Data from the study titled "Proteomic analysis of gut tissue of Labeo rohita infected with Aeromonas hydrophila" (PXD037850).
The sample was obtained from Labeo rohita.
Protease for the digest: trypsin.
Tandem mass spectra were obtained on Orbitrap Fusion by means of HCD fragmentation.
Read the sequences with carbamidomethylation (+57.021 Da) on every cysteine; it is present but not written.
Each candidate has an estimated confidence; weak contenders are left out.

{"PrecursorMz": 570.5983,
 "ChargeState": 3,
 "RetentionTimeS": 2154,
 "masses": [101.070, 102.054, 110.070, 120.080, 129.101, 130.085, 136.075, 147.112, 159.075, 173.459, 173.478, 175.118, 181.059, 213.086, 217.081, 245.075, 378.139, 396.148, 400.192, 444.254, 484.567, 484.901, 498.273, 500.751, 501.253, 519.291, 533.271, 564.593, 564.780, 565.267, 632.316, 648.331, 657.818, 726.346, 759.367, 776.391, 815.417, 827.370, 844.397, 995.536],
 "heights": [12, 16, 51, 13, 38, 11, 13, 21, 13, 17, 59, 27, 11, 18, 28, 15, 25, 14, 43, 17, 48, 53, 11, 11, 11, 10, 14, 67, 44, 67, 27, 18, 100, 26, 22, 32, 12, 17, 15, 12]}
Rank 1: EEHWQRPDGMPATR, high, 99%
Molecular formula: C72H108N24O23S; Monoisotopic mass: 1708.7740 Da; Explained intensity: 55%; Residues whose order the peaks leave open: P7-D8, G9-M10, P11-T13
What each peak is:
- Imm-Q, 101.070
- a_1, 102.054
- Imm-H, 110.070
- y_1, 175.118
- internal-PD, 213.086
- b_3-H2O, 378.139
- b_3, 396.148
- y_4, 444.254
- y_12(3+), 484.567
- y_12(3+) 13C, 484.901
- y_9(2+), 500.751
- y_9(2+) 13C, 501.253
- parent-H2O(3+), 564.593
- y_10(2+), 564.780
- y_6, 632.316
- y_11(2+), 657.818
- y_12(2+), 726.346
- y_8-NH3, 827.370
- y_8, 844.397